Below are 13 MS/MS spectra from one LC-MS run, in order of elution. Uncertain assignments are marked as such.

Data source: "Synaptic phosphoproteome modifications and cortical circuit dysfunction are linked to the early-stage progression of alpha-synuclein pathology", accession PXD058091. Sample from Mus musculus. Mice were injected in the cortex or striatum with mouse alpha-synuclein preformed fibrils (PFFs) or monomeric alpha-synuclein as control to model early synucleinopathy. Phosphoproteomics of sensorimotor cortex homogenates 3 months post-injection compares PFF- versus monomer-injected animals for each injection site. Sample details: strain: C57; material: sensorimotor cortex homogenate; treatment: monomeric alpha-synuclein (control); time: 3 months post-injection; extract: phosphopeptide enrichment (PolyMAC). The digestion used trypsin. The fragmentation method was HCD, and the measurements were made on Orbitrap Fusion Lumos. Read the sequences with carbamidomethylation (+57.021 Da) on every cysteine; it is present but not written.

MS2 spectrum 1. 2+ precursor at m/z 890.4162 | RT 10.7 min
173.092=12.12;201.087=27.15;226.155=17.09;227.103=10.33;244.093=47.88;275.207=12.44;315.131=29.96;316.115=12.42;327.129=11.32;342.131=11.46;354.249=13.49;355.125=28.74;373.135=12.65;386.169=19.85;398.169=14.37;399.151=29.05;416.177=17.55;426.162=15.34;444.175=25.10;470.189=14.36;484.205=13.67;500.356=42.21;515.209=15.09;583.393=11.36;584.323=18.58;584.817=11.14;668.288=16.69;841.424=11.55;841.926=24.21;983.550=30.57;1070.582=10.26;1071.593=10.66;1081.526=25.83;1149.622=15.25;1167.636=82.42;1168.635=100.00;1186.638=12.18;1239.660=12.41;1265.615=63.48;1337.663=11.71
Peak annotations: y2 275.207 | y4 500.356 | y9 1081.526 | y11 1265.615 | b2 201.087 | b3 316.115 | b4 373.135 | b5 444.175 | b6 515.209 | y5-H3PO4 583.393 | y9-H3PO4 983.550 | y10-H3PO4 1070.582 | y11-H3PO4 1167.636 | y11-H3PO4++ 584.323 | b4-H2O 355.125 | b5-H2O 426.162 | a2 173.092 | a5 416.177 | precursor-H3PO4++ 841.424 | int PK 226.155 | int DGA 244.093 | int DGAA 315.131 | int PKK 354.249 | y10-H3PO4 13C 1071.593 | y11-H3PO4 13C 1168.635
Rank 1: AEDGAAPSPSSET(ph)PKKK [0.90]; else AEDGAAPSPSS(ph)ETPKKK [0.05]
Same sequence; the site is what is uncertain.

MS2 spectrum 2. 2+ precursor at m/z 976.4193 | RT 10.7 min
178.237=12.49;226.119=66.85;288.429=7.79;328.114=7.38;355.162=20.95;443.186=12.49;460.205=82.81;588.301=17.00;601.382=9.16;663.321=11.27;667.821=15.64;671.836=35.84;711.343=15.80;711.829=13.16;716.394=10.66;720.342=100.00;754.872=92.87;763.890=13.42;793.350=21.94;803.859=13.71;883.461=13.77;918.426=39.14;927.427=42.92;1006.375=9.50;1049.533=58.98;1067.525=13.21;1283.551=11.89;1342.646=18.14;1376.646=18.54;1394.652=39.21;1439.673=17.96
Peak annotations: y4 460.205 | y5 588.301 | y6 716.394 | y11++ 671.836 | y13++ 803.859 | y11-NH3++ 663.321 | y13-H3PO4++ 754.872 | b3-H2O 328.114 | b12-H3PO4 1394.652 | precursor-H3PO4++ 927.427 | int PQ 226.119 | int PQE 355.162
Rank 1: ETDPS(ph)PEERDKKPQES [0.90]

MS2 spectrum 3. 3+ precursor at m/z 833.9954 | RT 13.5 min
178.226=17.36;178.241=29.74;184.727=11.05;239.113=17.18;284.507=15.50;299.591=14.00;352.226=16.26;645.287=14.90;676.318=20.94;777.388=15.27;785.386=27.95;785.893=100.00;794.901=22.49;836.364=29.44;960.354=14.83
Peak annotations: y7 676.318 | y8 836.364 | b2 239.113
Rank 1: HTPNTS(ph)DNEGSDTEVCGSNSPSK [0.15]; else HTPNTSDNEGS(ph)DTEVCGSNSPSK [0.15]; else HTPNT(ph)SDNEGSDTEVCGSNSPSK [0.10]; else HTPNTSDNEGSDT(ph)EVCGSNSPSK [0.10]
Same sequence; the site is what is uncertain.

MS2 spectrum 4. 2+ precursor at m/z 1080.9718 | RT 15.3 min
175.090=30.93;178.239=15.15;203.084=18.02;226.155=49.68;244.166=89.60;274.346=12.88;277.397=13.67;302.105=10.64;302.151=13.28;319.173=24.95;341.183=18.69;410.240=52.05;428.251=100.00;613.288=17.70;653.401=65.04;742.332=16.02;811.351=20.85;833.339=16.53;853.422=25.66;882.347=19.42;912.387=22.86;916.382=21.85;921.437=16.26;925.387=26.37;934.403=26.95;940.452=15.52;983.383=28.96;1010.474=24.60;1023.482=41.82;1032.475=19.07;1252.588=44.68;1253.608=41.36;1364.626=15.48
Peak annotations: y3 319.173 | y8 853.422 | y9 940.452 | y12 1252.588 | b7 742.332 | b8-H3PO4 811.351
Rank 1: DSLSTHTS(ph)PSQSPNSVHGSR [0.90]

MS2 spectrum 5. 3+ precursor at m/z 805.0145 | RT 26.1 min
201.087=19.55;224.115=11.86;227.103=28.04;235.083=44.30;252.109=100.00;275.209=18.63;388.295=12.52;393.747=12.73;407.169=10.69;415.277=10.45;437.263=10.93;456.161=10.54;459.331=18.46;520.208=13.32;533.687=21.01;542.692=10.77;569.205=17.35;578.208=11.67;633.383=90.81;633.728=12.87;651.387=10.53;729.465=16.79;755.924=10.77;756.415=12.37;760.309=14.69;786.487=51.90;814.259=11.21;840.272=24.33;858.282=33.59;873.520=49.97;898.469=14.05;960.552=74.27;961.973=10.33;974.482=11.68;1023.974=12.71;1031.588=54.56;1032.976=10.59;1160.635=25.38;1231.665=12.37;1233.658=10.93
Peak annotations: y2 275.209 | y3 388.295 | y4 459.331 | y8 729.465 | y9 786.487 | y9++ 393.747 | y10 873.520 | y10++ 437.263 | y11 960.552 | y12 1031.588 | y13 1160.635 | y14 1231.665 | b2 252.109 | b2-NH3 235.083 | b8-H3PO4 858.282 | b10-H3PO4++ 542.692 | b11-H3PO4++ 578.208 | a2 224.115 | int EA 201.087 | int PE 227.103
Rank 1: NHPGS(ph)DTS(ph)PEAEASSGGGGVALKK [0.55]; else NHPGSDT(ph)S(ph)PEAEASSGGGGVALKK [0.30]; else NHPGS(ph)DT(ph)SPEAEASSGGGGVALKK [0.10]
Same sequence; the site is what is uncertain.

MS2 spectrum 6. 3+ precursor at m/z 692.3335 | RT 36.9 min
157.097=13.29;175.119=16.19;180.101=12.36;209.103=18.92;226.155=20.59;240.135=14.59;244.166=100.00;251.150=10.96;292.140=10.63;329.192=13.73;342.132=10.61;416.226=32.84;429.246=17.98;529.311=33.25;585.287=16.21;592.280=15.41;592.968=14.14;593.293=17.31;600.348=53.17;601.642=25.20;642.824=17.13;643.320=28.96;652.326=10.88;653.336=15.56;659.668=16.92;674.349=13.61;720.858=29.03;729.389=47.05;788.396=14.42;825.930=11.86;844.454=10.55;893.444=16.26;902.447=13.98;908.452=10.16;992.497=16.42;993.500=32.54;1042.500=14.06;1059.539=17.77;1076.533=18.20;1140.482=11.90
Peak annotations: y1 175.119 | y3 329.192 | y4 416.226 | y5 529.311 | y6 600.348 | y7 729.389 | y8++ 429.246 | y12++ 652.326 | y13++ 720.858 | y15++ 825.930 | b2 157.097 | y11-NH3++ 593.293 | y12-H2O++ 643.320 | b3-H2O 240.135 | precursor-H3PO4+++ 659.668 | int LH 251.150
Rank 1: GVTS(ph)PLHTDTEKEAISPGR [0.70]; else GVT(ph)SPLHTDTEKEAISPGR [0.25]
Same sequence; the site is what is uncertain.

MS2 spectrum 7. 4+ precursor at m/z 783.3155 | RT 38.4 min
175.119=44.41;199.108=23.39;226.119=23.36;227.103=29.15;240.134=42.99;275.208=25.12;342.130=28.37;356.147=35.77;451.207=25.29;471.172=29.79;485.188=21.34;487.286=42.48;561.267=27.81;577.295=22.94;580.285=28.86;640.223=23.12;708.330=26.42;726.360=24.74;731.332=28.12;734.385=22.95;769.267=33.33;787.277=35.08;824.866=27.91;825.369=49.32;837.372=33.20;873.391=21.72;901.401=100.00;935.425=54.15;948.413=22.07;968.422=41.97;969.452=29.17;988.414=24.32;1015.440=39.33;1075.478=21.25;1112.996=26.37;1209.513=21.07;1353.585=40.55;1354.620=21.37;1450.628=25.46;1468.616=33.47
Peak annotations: y1 175.119 | y4 561.267 | y7 901.401 | y7++ 451.207 | y8 1015.440 | y14++ 824.866 | y22+++ 873.391 | b7-H3PO4 787.277 | int EPE 356.147 | int EPEE 485.188 | y14++ 13C 825.369
Rank 1: ESES(ph)DQEPEEEIGMTSEKNPQDEQER [0.50]; else ES(ph)ESDQEPEEEIGMTSEKNPQDEQER [0.40]
Same sequence; the site is what is uncertain.

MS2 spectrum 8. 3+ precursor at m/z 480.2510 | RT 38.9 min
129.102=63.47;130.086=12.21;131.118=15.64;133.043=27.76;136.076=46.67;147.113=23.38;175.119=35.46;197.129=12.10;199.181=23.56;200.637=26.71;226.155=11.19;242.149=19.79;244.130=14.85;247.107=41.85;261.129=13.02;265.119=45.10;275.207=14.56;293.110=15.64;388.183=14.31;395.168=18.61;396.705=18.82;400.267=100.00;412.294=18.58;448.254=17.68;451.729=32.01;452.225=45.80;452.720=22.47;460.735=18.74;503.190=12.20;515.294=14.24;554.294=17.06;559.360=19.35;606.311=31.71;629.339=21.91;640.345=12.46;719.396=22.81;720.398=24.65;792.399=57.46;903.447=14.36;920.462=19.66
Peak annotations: y1 175.119 | y3 400.267 | y3++ 200.637 | y4 515.294 | y5 629.339 | y6 792.399 | y6++ 396.705 | y7 920.462 | y7++ 460.735 | b2 293.110 | y7-H2O++ 451.729 | y7-NH3++ 452.225 | b3-H2O 388.183 | a2 265.119 | int PK 226.155 | int LQ 242.149 | imm. Y 136.076
Rank 1: EYLLQYNDPKR [0.99]
Apparently also in the isolation window: KAVLFCLSEDKK, charge 3, m/z 479.93; its peaks: y1 147.113 | y2 275.207 | b4 412.294 | b5 559.360 | y5 606.311 | b6 719.396

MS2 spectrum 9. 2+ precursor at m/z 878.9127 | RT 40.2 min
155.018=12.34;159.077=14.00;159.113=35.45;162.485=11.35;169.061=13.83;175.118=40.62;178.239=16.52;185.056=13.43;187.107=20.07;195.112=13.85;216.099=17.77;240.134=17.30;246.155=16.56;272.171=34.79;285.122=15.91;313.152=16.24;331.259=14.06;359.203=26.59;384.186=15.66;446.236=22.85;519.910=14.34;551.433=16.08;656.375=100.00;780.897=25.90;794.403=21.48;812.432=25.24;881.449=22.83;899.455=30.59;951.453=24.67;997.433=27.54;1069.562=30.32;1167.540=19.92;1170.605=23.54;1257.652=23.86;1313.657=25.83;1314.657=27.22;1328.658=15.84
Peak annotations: y1 175.118 | y2 272.171 | y3 359.203 | y4 446.236 | y6 656.375 | y9 997.433 | y11 1167.540 | b2 187.107 | y8-H3PO4 812.432 | y9-H3PO4 899.455 | y11-H3PO4 1069.562 | y12-H3PO4 1170.605 | y13-H3PO4 1257.652 | b4-H2O 313.152 | b5-H2O 384.186 | a2 159.113 | int AS 159.077 | int SGA 216.099
Rank 1: SVSGASTGLSSS(ph)PLSSPR [0.85]; else SVSGASTGLSS(ph)SPLSSPR [0.05]
Same sequence; the site is what is uncertain.

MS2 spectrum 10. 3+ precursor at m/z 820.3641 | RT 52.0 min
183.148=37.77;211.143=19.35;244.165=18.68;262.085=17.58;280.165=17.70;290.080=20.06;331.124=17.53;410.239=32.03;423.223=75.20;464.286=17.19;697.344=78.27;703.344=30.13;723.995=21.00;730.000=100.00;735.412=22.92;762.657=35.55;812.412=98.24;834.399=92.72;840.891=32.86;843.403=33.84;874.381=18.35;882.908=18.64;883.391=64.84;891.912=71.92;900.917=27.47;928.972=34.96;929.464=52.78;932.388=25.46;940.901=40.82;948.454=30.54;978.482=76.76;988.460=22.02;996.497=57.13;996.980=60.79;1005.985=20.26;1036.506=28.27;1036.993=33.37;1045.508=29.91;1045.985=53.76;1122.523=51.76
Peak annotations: y10 1122.523 | b2 290.080 | y17-H3PO4++ 928.972 | y19-H3PO4++ 1036.506 | a2 262.085
Rank 1: CENTPLIGRES(ph)PPPSYTSSMR [0.50]

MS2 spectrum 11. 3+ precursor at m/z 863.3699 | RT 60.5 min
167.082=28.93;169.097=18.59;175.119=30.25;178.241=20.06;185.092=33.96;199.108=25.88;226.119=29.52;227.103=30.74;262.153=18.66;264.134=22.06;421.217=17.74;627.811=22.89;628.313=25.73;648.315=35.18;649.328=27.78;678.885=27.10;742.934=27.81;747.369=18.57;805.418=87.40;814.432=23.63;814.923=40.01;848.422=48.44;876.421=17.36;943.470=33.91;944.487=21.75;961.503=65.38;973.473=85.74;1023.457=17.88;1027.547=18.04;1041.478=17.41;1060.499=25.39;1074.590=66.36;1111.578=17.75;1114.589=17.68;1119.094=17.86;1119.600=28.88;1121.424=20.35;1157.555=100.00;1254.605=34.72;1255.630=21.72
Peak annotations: y1 175.119 | y2 262.153 | y5 648.315 | y6 747.369 | y7 876.421 | y8 973.473 | y9 1060.499 | y10 1157.555 | y11 1254.605 | y11++ 627.811 | y11++ 13C 628.313
Rank 1: ECSLS(ph)PKSTS(ph)PPPSPEVWAESR [0.30]; else ECS(ph)LSPKSTS(ph)PPPSPEVWAESR [0.20]; else ECS(ph)LS(ph)PKSTSPPPSPEVWAESR [0.15]; else ECSLS(ph)PKS(ph)TSPPPSPEVWAESR [0.05]
Same sequence; the site is what is uncertain.

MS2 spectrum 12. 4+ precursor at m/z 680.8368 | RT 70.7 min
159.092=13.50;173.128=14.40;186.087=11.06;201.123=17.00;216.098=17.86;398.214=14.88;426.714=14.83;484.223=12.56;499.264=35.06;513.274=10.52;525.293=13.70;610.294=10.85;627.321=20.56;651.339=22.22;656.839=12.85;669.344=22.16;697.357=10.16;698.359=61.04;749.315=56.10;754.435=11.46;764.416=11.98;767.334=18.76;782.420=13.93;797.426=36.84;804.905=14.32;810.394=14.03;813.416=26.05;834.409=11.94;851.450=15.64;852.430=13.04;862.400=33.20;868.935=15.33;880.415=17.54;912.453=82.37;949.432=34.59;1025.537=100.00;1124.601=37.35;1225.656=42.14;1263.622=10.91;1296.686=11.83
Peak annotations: y4 398.214 | y5 499.264 | y6 627.321 | y7 698.359 | y8 797.426 | y9 912.453 | y10 1025.537 | y10++ 513.274 | y11 1124.601 | y12 1225.656 | y13 1296.686 | y17++ 813.416 | b7 880.415 | b8++ 484.223 | y6-NH3 610.294 | y14-NH3++ 697.357 | y17-NH3++ 804.905 | y18-NH3++ 868.935 | b4-H3PO4 525.293 | b6-H3PO4 669.344 | b6-H2O 749.315 | b7-H2O 862.400 | b8-H2O 949.432 | int SL-CO 173.128 | int QG 186.087 | int SL 201.123 | int SQ 216.098 | imm. W 159.092
Rank 1: WRS(ph)LGSLSQGSANATVLDVAQTGGHK [0.90]; else RWS(ph)LGSLSQGSANATVLDVAQTGGHK [0.05]
These differ by one swap of neighbours.

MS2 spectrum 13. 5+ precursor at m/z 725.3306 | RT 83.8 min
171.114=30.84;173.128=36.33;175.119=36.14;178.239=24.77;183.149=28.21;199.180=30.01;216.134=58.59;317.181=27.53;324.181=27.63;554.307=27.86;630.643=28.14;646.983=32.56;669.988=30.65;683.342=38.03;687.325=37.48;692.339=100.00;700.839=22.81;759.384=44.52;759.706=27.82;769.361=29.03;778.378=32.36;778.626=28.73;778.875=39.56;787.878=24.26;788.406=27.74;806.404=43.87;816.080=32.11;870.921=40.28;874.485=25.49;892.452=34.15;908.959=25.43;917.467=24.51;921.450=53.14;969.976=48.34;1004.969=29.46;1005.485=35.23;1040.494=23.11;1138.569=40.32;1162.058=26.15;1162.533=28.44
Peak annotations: y1 175.119 | y4 554.307 | y5 683.342 | y13++ 806.404 | y14++ 870.921 | y15++ 921.450 | y16++ 969.976 | y16+++ 646.983 | b2 216.134 | b3 317.181 | y20-H3PO4++ 1162.058
Rank 1: SKTPPSNLS(ph)PIEDAS(ph)PTEELRQAAEMEELHR [0.40]; else SKTPPS(ph)NLS(ph)PIEDASPTEELRQAAEMEELHR [0.30]; else SKTPPS(ph)NLSPIEDAS(ph)PTEELRQAAEMEELHR [0.15]
Same sequence; the site is what is uncertain.